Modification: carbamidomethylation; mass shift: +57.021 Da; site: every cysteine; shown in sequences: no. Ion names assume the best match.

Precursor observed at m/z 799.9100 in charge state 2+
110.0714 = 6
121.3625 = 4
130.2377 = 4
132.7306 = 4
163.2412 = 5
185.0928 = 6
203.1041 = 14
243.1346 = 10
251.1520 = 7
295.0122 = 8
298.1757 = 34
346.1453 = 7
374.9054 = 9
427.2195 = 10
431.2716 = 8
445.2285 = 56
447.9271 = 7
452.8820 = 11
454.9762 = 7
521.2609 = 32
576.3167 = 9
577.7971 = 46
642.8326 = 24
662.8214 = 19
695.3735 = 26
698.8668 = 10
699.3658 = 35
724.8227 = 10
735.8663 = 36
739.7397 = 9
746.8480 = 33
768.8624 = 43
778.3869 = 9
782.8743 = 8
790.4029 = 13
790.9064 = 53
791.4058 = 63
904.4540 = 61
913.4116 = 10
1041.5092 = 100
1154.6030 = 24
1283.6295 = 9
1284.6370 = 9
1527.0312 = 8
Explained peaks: imm. H 110.07, b2-H2O 185.09, b2 203.10, LE internal 243.13, IH internal 251.15, b3-H2O 298.18, b4-H2O 427.22, y3 431.27, b4 445.23, y8^2 521.26, y9^2 577.80, b11^2 662.82, b6 695.37, y11^2 698.87, y6 790.40, prec-H2O^2 790.91, prec-NH3^2 791.41, y7 904.45, y8 1041.51, y9 1154.60, y10 1283.63, y10 13C 1284.64
Call: TTLEIHNTEERQK
Probability: 99%
Mass error: -0.3 ppm
Matched intensity: 67%
Backbone bonds with an ion: 8 of 12
Species: Homo sapiens
Neutral mass: 1597.805 Da
Order taken from the database: T8-E10, Q12-K13

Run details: Sample from Homo sapiens. The proteins underwent trypsin digestion. Peptide fragmentation: HCD.